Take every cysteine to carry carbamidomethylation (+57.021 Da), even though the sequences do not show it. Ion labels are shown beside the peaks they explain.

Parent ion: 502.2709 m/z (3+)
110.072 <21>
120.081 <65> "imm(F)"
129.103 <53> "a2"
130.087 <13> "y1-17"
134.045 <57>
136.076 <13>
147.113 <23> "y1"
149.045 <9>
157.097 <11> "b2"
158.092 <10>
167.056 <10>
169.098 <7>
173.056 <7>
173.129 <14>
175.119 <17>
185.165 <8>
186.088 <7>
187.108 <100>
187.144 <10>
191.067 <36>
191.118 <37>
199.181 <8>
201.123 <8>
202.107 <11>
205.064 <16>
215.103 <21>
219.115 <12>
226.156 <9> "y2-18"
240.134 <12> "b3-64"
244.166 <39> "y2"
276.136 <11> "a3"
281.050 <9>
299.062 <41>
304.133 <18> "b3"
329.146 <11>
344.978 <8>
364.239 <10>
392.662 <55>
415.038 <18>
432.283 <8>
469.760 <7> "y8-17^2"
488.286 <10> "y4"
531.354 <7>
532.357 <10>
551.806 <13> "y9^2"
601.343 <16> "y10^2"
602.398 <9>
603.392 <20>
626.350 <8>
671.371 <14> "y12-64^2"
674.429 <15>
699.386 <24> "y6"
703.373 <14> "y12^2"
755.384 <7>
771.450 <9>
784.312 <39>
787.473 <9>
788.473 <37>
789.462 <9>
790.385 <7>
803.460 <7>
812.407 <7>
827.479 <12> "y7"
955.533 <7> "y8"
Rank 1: VGM[Oxidation]VFQKPNPFPK
Confidence: 99%
Chemical formula: C71H109N17O17S
Theoretical neutral mass: 1503.7908 Da
Mass error: +0.0 ppm
Cleavages seen: 10 of 12
Neutral mass: 1503.791 Da
Apparently also in the isolation window: DVNAAVATIK/2 at m/z 501.28, with b2 at 215.103; b3 at 329.146; y4 at 432.283; y5 at 531.354; y8 at 787.473

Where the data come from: Enzyme used for proteolysis: trypsin. These are HCD spectra acquired on Q Exactive HF-X.